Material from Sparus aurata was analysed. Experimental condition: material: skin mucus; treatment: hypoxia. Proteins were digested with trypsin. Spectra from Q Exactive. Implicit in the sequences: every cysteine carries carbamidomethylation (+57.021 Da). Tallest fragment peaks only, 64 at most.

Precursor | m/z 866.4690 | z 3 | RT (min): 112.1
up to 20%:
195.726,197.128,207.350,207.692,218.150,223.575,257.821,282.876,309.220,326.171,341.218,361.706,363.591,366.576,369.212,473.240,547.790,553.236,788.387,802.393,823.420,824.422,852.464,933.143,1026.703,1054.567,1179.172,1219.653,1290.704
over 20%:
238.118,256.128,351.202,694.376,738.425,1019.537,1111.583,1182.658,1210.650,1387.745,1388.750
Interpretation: VRASGPGLNTTGVPASLPVEFTIDAK
Confidence in the match: fairly high, 90%
PTMs: none; Calculated mass: 2596.3861 Da; Matched intensity: 78%; Protein match: Filamin A (flna, A0A671TIY6); Observed mass: 2596.385 Da; Order not shown by the fragments: V1-L8, S16-L17, P18-V19, F21-D24, A25-K26
Ions assigned: 197.128 -> int(VP), 218.150 -> y2, 238.118 -> int(PAS-H2O), 256.128 -> int(PAS), 326.171 -> int(PVE), 369.212 -> int(PASL), 473.240 -> int(PVEF), 694.376 -> y6, 738.425 -> b8, 823.420 -> y7, 852.464 -> b9, 1019.537 -> y9, 1054.567 -> b11, 1111.583 -> b12, 1182.658 -> a13, 1210.650 -> b13, 1219.653 -> y11, 1290.704 -> y12, 1387.745 -> y13, 1388.750 -> y13 isotope